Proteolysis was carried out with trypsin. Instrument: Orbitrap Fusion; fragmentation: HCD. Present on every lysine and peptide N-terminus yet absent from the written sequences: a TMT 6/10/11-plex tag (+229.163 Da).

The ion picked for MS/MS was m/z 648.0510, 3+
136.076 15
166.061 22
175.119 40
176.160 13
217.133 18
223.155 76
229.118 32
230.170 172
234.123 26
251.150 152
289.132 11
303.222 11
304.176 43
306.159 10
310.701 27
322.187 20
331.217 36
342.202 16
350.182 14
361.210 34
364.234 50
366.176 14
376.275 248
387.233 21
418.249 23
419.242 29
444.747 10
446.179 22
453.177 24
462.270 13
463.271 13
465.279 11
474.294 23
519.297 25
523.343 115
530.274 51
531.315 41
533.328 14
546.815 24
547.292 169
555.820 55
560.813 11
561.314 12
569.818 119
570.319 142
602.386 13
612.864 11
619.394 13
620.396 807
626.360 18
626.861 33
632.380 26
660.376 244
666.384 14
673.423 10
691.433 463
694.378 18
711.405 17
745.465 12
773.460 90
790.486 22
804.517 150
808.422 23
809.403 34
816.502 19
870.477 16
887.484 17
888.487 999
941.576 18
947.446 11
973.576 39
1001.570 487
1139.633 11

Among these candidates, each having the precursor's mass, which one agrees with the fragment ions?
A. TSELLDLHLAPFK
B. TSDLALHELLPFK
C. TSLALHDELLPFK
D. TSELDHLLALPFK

A
Matched ions (b and y): 16 for A, 6 for B, 6 for C and 10 for D.

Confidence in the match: confident
Fragment annotation: 223.155 [internal LH-CO], 229.118 [internal LD], 230.170 [tag ion], 251.150 [internal LH], 303.222 [a1], 310.701 [y3^2+], 322.187 [internal HLA], 331.217 [b1], 342.202 [internal LLD], 364.234 [internal LHL], 366.176 [internal DLH], 376.275 [y1], 418.249 [b2], 419.242 [internal HLAP], 519.297 [a3], 523.343 [y2], 547.292 [b3], 560.813 [b8-H2O^2+], 561.314 [b8-H2O^2+ iso1], 569.818 [b8^2+], 570.319 [b8^2+ iso1], 602.386 [y3-H2O], 620.396 [y3], 626.360 [b9^2+], 632.380 [a4], 660.376 [b4], 673.423 [y4-H2O], 691.433 [y4], 745.465 [a5], 773.460 [b5], 804.517 [y5], 870.477 [b6-H2O], 888.487 [b6], 941.576 [y6], 973.576 [a7], 1001.570 [b7]